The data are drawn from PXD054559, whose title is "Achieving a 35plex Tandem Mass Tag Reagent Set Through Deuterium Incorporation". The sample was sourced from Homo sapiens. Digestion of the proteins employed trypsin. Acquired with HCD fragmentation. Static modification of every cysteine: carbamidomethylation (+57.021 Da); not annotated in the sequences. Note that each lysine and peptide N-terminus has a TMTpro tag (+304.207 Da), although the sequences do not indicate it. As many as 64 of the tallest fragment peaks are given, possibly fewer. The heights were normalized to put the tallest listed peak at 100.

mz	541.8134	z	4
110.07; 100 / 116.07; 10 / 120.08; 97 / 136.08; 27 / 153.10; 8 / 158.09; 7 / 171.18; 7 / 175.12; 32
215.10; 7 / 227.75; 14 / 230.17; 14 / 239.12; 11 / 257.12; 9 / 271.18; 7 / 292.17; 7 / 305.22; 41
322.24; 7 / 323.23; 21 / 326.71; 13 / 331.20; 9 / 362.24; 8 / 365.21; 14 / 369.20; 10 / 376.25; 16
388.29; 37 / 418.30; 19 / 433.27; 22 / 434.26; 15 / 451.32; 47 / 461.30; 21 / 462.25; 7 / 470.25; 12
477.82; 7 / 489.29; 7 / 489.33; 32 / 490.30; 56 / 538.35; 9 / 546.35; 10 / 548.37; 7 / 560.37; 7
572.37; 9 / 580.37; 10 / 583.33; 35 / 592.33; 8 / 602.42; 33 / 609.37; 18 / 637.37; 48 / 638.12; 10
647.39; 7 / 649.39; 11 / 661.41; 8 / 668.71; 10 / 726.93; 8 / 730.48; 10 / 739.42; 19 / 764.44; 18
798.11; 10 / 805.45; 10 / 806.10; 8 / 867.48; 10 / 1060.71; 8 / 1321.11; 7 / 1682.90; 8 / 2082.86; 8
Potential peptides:
1. QGFPMKQGVLTHGR: 99%
Modifications: only the fixed ones; Cleavages seen: 9 of 13; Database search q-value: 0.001; From protein: Small ribosomal subunit protein eS6 (RPS6, P62753); Measured neutral mass: 2163.224 Da; Order taken from the database: P4-K6, G8-V9, H12-G13
Assignments:
110.07	immonium H
120.08	immonium F
158.09	y1-17
175.12	y1
239.12	TH internal
292.17	y5^2+
305.22	cleaved tag
369.20	y3
433.27	b1
470.25	y4
490.30	b2
583.33	y5
609.37	a3
637.37	b3
649.39	b6^2+
739.42	y7
764.44	y11^2+
867.48	y8